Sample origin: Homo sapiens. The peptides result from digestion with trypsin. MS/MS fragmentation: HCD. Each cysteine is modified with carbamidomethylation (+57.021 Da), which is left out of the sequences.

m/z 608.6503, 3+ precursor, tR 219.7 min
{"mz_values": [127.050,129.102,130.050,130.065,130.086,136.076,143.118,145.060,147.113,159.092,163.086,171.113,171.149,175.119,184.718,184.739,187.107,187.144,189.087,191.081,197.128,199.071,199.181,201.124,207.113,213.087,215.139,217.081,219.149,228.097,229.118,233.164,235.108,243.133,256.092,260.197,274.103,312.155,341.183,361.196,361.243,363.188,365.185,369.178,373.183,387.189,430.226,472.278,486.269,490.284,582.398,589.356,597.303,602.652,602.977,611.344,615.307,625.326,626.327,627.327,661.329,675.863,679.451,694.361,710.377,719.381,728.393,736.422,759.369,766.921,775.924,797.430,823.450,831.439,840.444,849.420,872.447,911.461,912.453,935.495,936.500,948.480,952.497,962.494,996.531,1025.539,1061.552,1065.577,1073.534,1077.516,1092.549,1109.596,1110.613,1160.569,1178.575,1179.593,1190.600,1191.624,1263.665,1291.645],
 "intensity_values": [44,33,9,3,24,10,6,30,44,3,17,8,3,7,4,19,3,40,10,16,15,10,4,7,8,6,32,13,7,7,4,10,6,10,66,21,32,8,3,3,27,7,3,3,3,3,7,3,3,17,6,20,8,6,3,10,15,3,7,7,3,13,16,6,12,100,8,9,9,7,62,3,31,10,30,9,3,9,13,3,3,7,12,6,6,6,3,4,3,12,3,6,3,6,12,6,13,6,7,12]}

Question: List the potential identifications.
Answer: GSELSERIESFVETLK
Conf.: 0.99

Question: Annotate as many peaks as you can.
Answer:
127.05  b2-18
129.10  y1-18
130.09  y1-17
145.06  b2
147.11  y1
187.14  internal TL-28
189.09  internal SE-28
197.13  internal TL-18
199.07  internal SE-18
201.12  internal LS
207.11  internal SF-28
215.14  internal TL
217.08  internal SE
229.12  internal VE
235.11  internal SF
243.13  internal EL
256.09  b3-18
260.20  y2
274.10  b3
361.24  y3
369.18  b4-18
373.18  internal SER
387.19  b4
472.28  y4-18
486.27  internal LSER
490.28  y4
589.36  y5
602.65  prec-18^3
602.98  prec-17^3
611.34  y10^2
675.86  y11^2
710.38  y12-18^2
719.38  y12^2
736.42  y6
759.37  b7
766.92  y13-18^2
775.92  y13^2
823.45  y7
831.44  y14-18^2
840.44  y14^2
872.45  b8
952.50  y8
1065.58  y9